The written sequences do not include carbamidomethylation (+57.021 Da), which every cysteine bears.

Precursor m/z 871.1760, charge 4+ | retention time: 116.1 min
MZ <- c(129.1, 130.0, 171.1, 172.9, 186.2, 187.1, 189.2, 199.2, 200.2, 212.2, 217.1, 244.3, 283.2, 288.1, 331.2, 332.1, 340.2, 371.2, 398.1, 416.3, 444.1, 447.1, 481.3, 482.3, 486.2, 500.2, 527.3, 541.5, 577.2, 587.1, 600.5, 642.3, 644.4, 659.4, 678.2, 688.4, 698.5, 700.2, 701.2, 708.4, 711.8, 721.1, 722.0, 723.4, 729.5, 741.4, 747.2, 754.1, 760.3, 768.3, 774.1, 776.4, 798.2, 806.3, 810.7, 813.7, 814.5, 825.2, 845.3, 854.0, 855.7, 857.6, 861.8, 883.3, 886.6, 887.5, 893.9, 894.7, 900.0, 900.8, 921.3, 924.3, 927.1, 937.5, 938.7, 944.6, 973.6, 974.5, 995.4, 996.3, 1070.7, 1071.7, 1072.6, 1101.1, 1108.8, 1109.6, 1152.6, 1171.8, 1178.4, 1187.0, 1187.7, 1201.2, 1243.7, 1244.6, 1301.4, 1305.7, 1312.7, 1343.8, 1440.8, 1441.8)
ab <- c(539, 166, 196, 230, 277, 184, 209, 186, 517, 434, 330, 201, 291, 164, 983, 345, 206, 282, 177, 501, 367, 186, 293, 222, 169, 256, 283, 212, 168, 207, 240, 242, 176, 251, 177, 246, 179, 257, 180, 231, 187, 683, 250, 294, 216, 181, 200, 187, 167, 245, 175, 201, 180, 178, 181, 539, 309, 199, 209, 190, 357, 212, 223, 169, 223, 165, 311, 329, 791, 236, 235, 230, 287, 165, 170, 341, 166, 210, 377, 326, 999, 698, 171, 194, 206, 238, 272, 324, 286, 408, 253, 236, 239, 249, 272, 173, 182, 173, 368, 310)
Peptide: TDNIEDPNLS[Phospho]SNITFDGKPTATPSPFRPLEK (50%); or TDNIEDPNLSS[Phospho]NITFDGKPTATPSPFRPLEK (45%); or TDNIEDPNLSSNIT[Phospho]FDGKPTATPSPFRPLEK (5%)
Too few site-determining ions to place the modification firmly.
Protein match: Nucleoporin NUP53 (NUP53, Q03790) | Position in protein: 183-213 | Species: Saccharomyces cerevisiae | Measured neutral mass: 3480.675 Da
Interpreted peaks, taking the likeliest candidate:
y9: 1070.7
b3: 331.2
y24+++: 900.0
y9 M+1: 1071.7
y13++: 721.1
y15++: 813.7
y1-H2O: 129.1
y18++: 995.4
y13: 1440.8
b4: 444.1
y17++: 944.6
b2: 217.1
y10: 1171.8
y13 M+1: 1441.8
y21++: 1152.6
b6: 688.4
y5: 642.3
y7: 886.6
a2: 189.2
y20++: 1108.8
b2-H2O: 199.2
y12: 1343.8
y4: 486.2
y8: 973.6

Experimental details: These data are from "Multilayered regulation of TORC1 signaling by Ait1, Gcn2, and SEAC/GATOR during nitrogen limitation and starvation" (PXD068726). Organism of origin: Saccharomyces cerevisiae. The protease here was trypsin. Data were collected on Orbitrap Fusion Lumos. Low-resolution MS/MS; allow 0.5 m/z on fragment masses.